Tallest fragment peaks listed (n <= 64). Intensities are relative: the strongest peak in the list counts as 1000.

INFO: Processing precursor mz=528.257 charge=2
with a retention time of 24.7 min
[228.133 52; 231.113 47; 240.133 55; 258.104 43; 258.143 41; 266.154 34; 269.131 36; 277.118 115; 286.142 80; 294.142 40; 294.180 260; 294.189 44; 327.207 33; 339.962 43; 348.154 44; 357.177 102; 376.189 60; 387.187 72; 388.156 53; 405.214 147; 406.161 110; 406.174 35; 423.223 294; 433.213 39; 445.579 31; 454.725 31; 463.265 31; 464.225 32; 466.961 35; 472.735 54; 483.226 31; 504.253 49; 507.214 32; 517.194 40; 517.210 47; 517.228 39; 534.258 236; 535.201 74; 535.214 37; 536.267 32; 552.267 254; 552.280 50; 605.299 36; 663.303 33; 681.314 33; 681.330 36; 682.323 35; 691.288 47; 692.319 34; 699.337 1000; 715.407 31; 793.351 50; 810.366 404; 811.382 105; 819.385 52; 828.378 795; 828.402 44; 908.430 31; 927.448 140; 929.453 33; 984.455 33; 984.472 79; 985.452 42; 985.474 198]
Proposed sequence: AGVEFEEKF, near certain
Mods: none | Formula: C49H70N10O16 | Monoisotopic mass: 1054.4971 Da | Intensity explained: 72% | Bond coverage: 7 of 8 | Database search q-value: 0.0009 | Order not fixed by the main ion series: K8-F9
Assignments:
ion	m/z
y5	699.337
y6	828.378
y6-18	810.366
y3	423.223
y2	294.180
y4	552.267
y4-18	534.258
y3-18	405.214
y7	927.448
int EF	277.118
int EFE	406.161
b4	357.177
int GVE	286.142
y8	984.472
int EFEE	535.201
int EEK	387.187
int VEF	376.189
int EK-18	240.133
b3	228.133
b5	504.253
int EK	258.143
y5-18	681.330
y6-17(2+)	406.174
y7(2+)	464.225

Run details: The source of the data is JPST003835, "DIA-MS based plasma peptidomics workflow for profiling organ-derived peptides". The sample is from Mus musculus. The sample: material: plasma; extract: endogenous peptide extract. The peptides were analyzed without enzymatic digestion. Data were collected on timsTOF HT.